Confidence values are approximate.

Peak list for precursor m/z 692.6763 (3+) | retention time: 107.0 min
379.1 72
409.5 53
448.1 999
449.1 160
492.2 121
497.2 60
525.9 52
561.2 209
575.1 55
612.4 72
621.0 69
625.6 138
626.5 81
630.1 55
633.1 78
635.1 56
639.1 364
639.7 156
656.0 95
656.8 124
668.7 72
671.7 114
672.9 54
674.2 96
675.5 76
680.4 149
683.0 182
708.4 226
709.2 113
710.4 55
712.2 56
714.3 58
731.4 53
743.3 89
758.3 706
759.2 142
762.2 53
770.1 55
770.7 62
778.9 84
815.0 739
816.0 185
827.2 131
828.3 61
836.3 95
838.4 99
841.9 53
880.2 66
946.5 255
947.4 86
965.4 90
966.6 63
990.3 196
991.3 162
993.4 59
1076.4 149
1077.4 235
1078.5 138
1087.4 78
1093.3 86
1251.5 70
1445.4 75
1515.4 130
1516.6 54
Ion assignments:
448.1	y4
561.2	y5 +L
708.4	y6 +F
836.3	y7 +Q
492.2	y8^2 +F
625.6	y10^2 +YC
946.5	y16^2
714.3	b7
827.2	b8 +L
990.3	b9 +Y
1093.3	b10 +C
621.0	b11^2 +F
1515.4	b13 +QF
758.3	b13^2
815.0	b14^2 +L
965.4	b17^2 or y8-H2O
449.1	y4 isotope
709.2	y6 isotope
828.3	b8 isotope
1516.6	b13 isotope
ID: ALADDVELYCFQFLPFGK (confidence 99%)
Elemental formula: C99H142N20O27S
Matched intensity: 52%
Cleavages seen: 9 of 17
Neutral mass: 2075.007 Da

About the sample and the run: Enzyme used for proteolysis: trypsin. Fragmentation method: CID. MS2 resolution: low (0.5 m/z tolerance).